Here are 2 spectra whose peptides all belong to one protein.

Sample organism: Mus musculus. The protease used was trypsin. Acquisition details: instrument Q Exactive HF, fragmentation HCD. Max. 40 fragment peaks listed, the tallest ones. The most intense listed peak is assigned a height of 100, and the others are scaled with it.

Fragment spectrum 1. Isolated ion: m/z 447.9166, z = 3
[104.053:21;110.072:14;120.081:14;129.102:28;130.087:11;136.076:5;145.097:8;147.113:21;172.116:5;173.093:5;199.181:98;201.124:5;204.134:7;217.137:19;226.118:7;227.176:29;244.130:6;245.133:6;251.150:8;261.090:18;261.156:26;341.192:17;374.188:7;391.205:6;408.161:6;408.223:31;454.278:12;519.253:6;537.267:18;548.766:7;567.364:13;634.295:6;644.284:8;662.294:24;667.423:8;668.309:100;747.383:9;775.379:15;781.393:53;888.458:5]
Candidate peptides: {"LDRCSSILLHGK": "99%"}
Fragment annotation:
imm. H	110.072
y1-18	129.102
y1-17	130.087
y1	147.113
a2	201.124
y2	204.134
y3	341.192
y4	454.278
y5	567.364
a6	634.295
b6-18	644.284
b6	662.294
a7	747.383
b7	775.379
b8	888.458

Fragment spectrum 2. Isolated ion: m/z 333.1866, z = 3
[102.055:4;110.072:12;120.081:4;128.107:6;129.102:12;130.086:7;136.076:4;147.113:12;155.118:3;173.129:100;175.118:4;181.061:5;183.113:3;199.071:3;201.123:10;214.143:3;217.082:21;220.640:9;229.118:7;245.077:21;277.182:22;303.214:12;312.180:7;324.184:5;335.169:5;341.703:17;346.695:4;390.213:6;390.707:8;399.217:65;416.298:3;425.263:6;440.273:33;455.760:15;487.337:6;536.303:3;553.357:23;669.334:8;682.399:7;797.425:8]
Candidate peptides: {"SLDELHRK": "99%"}
Fragment annotation:
imm. E	102.055
imm. H	110.072
y1-18	129.102
y1-17	130.086
y1	147.113
a2	173.129
b2-18	183.113
b2	201.123
DE-28 internal	217.082
y3^2	220.640
LD internal	229.118
DE internal	245.077
y4^2	277.182
y2	303.214
y5^2	341.703
y6-18^2	390.213
y6-17^2	390.707
y6^2	399.217
y3	440.273
y7^2	455.760
y4	553.357
y5	682.399
y6	797.425

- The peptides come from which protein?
  Sodium/potassium-transporting ATPase subunit alpha-1 (Atp1a1, Q8VDN2).

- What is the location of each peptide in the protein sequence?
  SLDELHRK (47-54), LDRCSSILLHGK (515-526).

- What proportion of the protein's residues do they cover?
  20 of 1023 residues; coverage 2%.